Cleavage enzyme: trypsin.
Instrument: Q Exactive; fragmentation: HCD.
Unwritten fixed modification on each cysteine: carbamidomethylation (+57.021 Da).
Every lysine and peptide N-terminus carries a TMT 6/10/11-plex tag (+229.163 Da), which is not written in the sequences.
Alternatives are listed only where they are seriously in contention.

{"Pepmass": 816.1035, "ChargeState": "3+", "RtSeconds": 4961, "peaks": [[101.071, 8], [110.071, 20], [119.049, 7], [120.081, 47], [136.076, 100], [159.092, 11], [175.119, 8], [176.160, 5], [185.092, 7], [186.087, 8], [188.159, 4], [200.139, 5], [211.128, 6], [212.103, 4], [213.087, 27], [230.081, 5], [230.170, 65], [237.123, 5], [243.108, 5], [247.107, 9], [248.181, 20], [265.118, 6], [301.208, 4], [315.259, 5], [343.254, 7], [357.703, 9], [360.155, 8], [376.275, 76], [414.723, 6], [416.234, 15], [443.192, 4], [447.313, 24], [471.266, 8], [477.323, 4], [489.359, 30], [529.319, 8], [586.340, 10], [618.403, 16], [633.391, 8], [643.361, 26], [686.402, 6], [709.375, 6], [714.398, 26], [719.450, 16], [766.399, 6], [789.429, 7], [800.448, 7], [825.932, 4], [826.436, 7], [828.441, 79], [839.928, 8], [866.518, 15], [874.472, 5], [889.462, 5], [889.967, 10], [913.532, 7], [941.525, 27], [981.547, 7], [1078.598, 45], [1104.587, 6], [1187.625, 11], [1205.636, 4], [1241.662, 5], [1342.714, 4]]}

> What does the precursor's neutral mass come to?
Neutral mass = 3 × (m/z − 1.00728) = 2445.289 Da.

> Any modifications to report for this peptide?
No, none.

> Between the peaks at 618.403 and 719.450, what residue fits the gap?
Spacing 101.047 -> threonine (T), residue mass 101.048.

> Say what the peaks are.
ion	m/z
y1 +K	376.275
y2 +L	489.359
y3 +E	618.403
y4 +T	719.450
y5 +F	866.518
y6 +D	981.547
y7 +P	1078.598
y8 +Y	1241.662
y9 +T	1342.714
b1 +A	301.208
b2 +D	416.234
b3 +L	529.319
b4 +G	586.340
b5 +G	643.361
b6 +A	714.398
b7 +N	828.441
b8 +I	941.525
b9 +Y	1104.587
b10 +T	1205.636
b10-H2O	1187.625
a6	686.402
a7	800.448
a8	913.532
int. PD-CO	185.092
int. AN	186.087
int. PD	213.087
int. YT-CO	237.123
int. GAN	243.108
int. YT-H2O	247.107
int. YT	265.118
int. PDF	360.155
imm F	120.081
imm Y	136.076
whole tag	230.170

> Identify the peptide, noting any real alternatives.
1. ADLGGANIYTYPDFTELK (very strong)

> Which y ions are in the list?
y1, y2, y3, y4, y5, y6, y7, y8 and y9.